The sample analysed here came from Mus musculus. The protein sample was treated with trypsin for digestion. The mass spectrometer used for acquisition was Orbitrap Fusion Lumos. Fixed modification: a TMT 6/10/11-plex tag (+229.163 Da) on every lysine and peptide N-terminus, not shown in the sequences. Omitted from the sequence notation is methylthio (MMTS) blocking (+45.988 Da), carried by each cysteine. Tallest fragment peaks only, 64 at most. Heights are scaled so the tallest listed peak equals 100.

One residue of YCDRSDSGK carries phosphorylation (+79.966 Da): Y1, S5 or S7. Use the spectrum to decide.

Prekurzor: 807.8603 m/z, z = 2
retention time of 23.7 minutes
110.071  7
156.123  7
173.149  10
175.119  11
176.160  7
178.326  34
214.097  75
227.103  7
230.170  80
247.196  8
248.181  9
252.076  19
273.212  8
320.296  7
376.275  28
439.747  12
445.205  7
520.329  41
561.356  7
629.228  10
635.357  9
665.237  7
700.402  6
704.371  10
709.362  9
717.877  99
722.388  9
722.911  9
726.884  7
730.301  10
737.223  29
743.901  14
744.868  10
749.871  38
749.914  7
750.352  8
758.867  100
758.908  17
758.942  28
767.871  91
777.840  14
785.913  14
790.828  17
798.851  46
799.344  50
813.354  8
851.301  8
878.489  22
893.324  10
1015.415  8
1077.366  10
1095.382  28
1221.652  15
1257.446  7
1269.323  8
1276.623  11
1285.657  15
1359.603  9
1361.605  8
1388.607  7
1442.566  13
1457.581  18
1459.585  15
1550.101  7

The peptide is Y(+79.97)CDRSDSGK, with the modification on Y1. Evidence: y6++ at 439.747, b3+ at 737.223 and y6+ at 878.489. Fits Y1. Does not fit S5. Y1 accounts for y3+ at 520.329, b3+ at 737.223 and b6+ at 1095.382, which S7 cannot do.

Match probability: 99%
Ions assigned: [(758.87, "precursor-H3PO4++"), (230.17, "whole tag"), (799.34, "precursor-NH3++"), (798.85, "precursor-H2O++"), (520.33, "y3+"), (737.22, "b3+"), (1095.38, "b6+"), (376.28, "y1+"), (878.49, "y6+"), (439.75, "y6++"), (704.37, "y5-H2O+"), (893.32, "b4+"), (1077.37, "b6-H2O+"), (722.39, "y5+"), (635.36, "y4+"), (445.21, "a1+")]